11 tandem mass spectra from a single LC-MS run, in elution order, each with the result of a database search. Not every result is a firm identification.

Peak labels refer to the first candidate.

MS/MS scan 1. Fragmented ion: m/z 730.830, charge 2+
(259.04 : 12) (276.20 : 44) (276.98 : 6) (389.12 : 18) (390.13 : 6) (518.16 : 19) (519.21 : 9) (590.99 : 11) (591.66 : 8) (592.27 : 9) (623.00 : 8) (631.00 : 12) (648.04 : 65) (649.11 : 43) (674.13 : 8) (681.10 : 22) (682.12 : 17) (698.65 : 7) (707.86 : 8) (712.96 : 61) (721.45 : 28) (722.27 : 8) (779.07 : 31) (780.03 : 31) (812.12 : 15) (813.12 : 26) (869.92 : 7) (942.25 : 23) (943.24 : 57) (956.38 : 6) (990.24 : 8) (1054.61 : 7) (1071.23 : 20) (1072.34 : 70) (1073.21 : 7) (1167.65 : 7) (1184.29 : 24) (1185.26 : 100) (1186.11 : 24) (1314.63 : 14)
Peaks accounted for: y5 (592.27); y6 (649.11); y7 (780.03); y8 (943.24); y9 (1072.34); y10 (1185.26); b2 (276.20); b3 (389.12); b4 (518.16); b5 (681.10); b6 (812.12); b8 (956.38); b9 (1071.23); b11 (1314.63); y6-H2O (631.00); b2-NH3 (259.04); precursor-H2O^2+ (721.45); b4 M+1 (519.21); y9 M+1 (1073.21); y10 M+1 (1186.11)
Interpretation: FQLEYMGSDN[Deamidated]QK
Match confidence: 70%
Could also be: FQLEYMGSDNQK as its M+1 isotope [20%]
A deamidated peptide is hard to tell from a heavier isotope of the unmodified one.
Precursor neutral mass: 1459.645 Da

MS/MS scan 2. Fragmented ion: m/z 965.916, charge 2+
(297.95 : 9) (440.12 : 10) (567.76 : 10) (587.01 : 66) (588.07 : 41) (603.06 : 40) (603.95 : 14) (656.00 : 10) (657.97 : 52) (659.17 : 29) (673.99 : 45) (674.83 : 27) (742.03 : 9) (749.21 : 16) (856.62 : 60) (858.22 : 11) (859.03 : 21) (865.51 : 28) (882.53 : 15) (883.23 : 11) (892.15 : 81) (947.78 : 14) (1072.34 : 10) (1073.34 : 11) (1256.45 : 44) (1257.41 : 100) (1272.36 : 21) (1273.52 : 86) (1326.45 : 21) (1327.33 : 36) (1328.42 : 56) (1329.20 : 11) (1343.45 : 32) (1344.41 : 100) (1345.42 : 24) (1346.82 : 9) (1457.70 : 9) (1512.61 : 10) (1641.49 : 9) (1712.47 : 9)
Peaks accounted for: y6 (587.01); y7 (657.97); y9 (858.22); y13 (1256.45); y14 (1327.33); b6 (603.06); b7 (673.99); b11 (1072.34); b13 (1272.36); b14 (1343.45); b7-H2O (656.00); b6 M+1 (603.95)
Interpretation: DGETAEAPAETAEAPAEAAE as its M+1 isotope
Match confidence: 80%
Precursor neutral mass: 1929.817 Da (M+1 peak)

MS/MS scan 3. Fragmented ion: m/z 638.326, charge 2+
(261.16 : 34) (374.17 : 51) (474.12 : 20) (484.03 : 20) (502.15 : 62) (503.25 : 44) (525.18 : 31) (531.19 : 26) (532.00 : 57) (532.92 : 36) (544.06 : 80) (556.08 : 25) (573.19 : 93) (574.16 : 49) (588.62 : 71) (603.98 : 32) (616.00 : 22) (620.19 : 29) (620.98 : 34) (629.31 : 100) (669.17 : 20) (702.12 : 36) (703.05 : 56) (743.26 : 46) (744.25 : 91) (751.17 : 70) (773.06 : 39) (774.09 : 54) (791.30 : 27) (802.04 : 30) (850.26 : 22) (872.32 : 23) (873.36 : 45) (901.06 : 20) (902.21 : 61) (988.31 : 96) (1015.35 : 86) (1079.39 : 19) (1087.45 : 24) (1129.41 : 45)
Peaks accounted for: y2 (261.16); y3 (374.17); y4 (502.15); y5 (573.19); y7 (743.26); y8 (872.32); b5 (532.00); b7 (702.12); b8 (773.06); b9 (901.06); y4-H2O (484.03); y5-NH3 (556.08); y6-NH3 (669.17)
Interpretation: GMVDEGLAQINK as its M+1 isotope
Match confidence: 85%
Could also be: GMVDEGLAQ[Deamidated]INK [15%]
A deamidated peptide is hard to tell from a heavier isotope of the unmodified one.
Precursor neutral mass: 1274.637 Da (M+1 peak)

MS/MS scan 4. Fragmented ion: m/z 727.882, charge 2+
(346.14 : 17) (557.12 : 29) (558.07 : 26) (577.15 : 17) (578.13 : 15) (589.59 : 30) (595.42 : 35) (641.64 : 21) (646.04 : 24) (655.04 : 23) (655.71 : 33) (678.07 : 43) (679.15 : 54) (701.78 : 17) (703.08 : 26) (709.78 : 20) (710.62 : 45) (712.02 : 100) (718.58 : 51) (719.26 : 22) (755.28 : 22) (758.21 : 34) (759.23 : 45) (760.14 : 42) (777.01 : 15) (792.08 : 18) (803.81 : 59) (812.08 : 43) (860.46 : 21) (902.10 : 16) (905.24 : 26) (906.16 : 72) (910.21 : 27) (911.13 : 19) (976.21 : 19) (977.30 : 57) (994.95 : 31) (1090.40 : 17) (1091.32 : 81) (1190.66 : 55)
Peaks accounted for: y5 (577.15); y6 (678.07); y10 (1090.40); y11^2+ (595.42); y12^2+ (646.04); b3-H2O (346.14); b8-NH3 (860.46); precursor-H2O^2+ (718.58); precursor-NH3^2+ (719.26)
Interpretation: YTVNANITSELTK as its M+1 isotope
Match confidence: 98%
Precursor neutral mass: 1453.749 Da (M+1 peak)

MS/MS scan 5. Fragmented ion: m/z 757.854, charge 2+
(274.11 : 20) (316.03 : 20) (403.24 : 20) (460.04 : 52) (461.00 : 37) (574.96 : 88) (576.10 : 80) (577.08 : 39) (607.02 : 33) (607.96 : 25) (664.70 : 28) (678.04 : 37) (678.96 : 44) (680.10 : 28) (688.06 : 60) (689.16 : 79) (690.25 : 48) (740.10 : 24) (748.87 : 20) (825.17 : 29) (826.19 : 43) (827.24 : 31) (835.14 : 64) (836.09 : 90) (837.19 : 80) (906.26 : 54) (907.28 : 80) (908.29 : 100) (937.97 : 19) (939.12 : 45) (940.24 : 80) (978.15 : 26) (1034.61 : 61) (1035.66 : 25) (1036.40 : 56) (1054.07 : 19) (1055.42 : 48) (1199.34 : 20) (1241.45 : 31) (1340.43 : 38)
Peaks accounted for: y2 (274.11); y3 (403.24); y4 (460.04); y5 (574.96); y6 (688.06); y7 (835.14); y8 (906.26); y9 (1034.61); b3 (316.03); b5 (607.02); b6 (678.04); b7 (825.17); b8 (937.97); y9 M+1 (1035.66)
Interpretation: GEEYQAFLDGEVR as its M+2 isotope
Match confidence: 99%
Precursor neutral mass: 1513.693 Da (M+2 peak)

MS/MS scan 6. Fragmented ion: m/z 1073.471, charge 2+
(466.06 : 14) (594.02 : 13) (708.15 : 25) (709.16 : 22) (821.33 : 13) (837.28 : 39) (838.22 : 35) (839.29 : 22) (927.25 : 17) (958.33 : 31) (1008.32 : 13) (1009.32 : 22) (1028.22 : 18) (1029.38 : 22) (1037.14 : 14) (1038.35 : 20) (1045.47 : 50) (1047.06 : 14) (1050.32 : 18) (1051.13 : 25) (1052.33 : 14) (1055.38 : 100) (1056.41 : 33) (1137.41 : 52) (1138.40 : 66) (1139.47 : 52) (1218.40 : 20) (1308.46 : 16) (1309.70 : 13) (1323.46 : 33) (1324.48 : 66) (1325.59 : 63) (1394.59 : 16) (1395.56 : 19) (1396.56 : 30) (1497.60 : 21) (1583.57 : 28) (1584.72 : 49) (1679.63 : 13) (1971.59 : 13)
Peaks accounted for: y3 (466.06); y4 (594.02); y5 (708.15); y6 (837.28); y9 (1138.40); y10 (1324.48); y11 (1395.56); y13 (1583.57); b8 (821.33); b12 (1308.46); b15 (1679.63); y9 M+1 (1139.47); y10 M+1 (1325.59)
Interpretation: MDESVSTAWSN[Deamidated]VENQYQR as its M+1 isotope
Match confidence: 70%
Could also be: MDESVSTAWSNVENQYQR as its M+2 isotope [10%]; MDESVSTAWSNVEN[Deamidated]QYQR as its M+1 isotope [5%]
A deamidated peptide is hard to tell from a heavier isotope of the unmodified one.
Precursor neutral mass: 2144.927 Da (M+1 peak)

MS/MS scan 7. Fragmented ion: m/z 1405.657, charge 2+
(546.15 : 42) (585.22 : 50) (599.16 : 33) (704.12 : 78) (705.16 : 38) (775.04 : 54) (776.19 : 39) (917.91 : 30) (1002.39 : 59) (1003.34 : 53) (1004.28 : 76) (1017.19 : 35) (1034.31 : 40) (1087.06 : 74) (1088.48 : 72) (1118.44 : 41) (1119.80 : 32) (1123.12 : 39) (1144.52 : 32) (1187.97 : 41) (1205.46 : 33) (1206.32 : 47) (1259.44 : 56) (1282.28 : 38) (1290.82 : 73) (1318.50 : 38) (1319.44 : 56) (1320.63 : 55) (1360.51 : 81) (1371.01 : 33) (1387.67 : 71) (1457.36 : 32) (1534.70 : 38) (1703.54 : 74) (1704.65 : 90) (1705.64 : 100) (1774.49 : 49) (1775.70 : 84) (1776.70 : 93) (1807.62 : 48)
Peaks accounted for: y5 (546.15); y7 (704.12); y8 (775.04); y10 (1002.39); y13 (1318.50); y17 (1703.54); y18 (1774.49); y24^2+ (1087.06); y26^2+ (1187.97); b12 (1034.31); b12-NH3 (1017.19); y7 M+1 (705.16); y17 M+1 (1704.65)
Interpretation: TQGFMAGGGGGIAGNDVNSDNLASAAVNSR as its M+2 isotope
Match confidence: 35%
Could also be: TQGFMAGGGGGIAGNDVNSDNLASAAVN[Deamidated]SR as its M+1 isotope [30%]; TQGFMAGGGGGIAGNDVNSDN[Deamidated]LASAAVNSR as its M+1 isotope [20%]
A deamidated peptide is hard to tell from a heavier isotope of the unmodified one.
Precursor neutral mass: 2809.299 Da (M+2 peak)

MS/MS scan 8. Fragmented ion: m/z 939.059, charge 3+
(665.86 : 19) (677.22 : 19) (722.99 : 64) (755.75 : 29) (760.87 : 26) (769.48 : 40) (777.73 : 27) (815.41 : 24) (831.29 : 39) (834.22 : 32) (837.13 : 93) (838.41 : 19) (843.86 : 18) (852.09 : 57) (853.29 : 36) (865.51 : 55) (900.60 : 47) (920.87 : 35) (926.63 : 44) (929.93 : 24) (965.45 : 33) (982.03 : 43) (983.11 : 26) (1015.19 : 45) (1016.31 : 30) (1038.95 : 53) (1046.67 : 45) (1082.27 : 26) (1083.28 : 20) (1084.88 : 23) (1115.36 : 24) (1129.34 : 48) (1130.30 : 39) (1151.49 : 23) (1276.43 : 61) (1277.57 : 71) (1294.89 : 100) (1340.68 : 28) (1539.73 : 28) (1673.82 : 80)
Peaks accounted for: y5 (665.86); y6 (722.99); y7 (852.09); y8 (1015.19); y9 (1129.34); y10 (1276.43); y22^2+ (1294.89); b8 (837.13); b14^2+ (769.48); b15^2+ (843.86); b16^2+ (900.60); b17^2+ (982.03); b18^2+ (1046.67); b14-H2O^2+ (760.87); y14^2+ or y21-H2O^3+ (838.41); y7 M+1 (853.29); y8 M+1 (1016.31); y9 M+1 (1130.30)
Interpretation: LIGDDEHGWDDEGVFNYEGGC[Nethylmaleimide]YAK as its M+1 isotope
Match confidence: 90%
Precursor neutral mass: 2814.155 Da (M+1 peak)

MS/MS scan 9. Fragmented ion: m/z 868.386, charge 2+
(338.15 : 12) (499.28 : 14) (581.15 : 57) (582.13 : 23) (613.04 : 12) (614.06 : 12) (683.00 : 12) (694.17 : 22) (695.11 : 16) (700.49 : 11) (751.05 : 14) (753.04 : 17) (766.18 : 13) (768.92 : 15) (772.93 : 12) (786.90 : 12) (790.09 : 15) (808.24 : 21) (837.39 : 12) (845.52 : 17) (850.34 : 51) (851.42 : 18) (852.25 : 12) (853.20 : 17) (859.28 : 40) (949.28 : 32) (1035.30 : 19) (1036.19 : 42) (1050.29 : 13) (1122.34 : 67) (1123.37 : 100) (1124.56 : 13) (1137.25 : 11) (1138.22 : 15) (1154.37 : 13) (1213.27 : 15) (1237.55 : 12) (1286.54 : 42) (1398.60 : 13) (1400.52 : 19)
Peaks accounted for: y2 (338.15); y4 (581.15); y5 (694.17); y7 (1035.30); y8 (1122.34); y10^2+ (700.49); y11^2+ (766.18); b5 (613.04); b9 (1154.37); b6-NH3 (683.00); b9-NH3 (1137.25); precursor-H2O^2+ (859.28); y4 M+1 (582.13)
Interpretation: FGMNYSC[Nethylmaleimide]LLNEYR as its M+1 isotope
Match confidence: 50%
Could also be: FGMNYSC[Nethylmaleimide]LLN[Deamidated]EYR [50%]
A deamidated peptide is hard to tell from a heavier isotope of the unmodified one.
Precursor neutral mass: 1734.757 Da (M+1 peak)

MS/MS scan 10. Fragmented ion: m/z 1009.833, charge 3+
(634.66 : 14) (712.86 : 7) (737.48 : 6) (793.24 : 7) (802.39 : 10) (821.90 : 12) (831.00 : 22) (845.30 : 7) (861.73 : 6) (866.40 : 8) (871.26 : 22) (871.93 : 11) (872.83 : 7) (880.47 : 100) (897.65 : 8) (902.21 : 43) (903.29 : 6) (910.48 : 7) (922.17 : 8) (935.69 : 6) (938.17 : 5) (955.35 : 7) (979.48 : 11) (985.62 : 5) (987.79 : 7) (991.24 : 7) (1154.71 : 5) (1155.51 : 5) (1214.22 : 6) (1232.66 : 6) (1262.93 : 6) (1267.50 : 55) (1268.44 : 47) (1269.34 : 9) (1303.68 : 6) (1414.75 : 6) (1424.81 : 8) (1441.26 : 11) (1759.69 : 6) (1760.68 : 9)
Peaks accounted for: y8 (922.17); y11 (1267.50); y11^2+ (634.66); y17^2+ (935.69); b16^2+ (802.39); b17^2+ (831.00); b18 (1759.69); b18^2+ (880.47); b20^2+ (979.48); b25^2+ (1262.93); b17-H2O^2+ (821.90); b18-H2O^2+ (871.26); y11 M+1 (1268.44)
Interpretation: RPTQSGGTDASVFAVEGVPTFGFNTQDIK as its M+1 isotope
Match confidence: 70%
Could also be: RPTQSGGTDASVFAVEGVPTFGFN[Deamidated]TQDIK [15%]
A deamidated peptide is hard to tell from a heavier isotope of the unmodified one.
Precursor neutral mass: 3026.477 Da (M+1 peak)

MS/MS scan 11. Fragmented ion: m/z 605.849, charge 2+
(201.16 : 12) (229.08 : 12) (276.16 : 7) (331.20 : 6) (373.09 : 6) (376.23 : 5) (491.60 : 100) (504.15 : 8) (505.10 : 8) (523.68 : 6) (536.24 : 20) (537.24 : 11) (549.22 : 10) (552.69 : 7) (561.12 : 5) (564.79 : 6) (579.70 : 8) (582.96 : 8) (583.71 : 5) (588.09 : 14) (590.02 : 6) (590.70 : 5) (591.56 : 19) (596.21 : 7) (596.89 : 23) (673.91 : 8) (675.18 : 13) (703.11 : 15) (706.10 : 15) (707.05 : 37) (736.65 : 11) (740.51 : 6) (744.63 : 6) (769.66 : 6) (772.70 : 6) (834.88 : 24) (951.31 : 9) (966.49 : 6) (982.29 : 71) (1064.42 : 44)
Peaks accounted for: y3 (373.09); y4 (536.24); y6 (706.10); y8^2+ (491.60); b2 (229.08); b3 (376.23); b4 (504.15); b5 (561.12); a2 (201.16); precursor-H2O^2+ (596.21)
Interpretation: DIFQGIYLIK as its M+1 isotope
Match confidence: 99%
Precursor neutral mass: 1209.683 Da (M+1 peak)

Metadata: Protease used: trypsin. Fragmentation: CID; instrument: Orbitrap Fusion Lumos. Fragment m/z values are accurate only to about 0.5.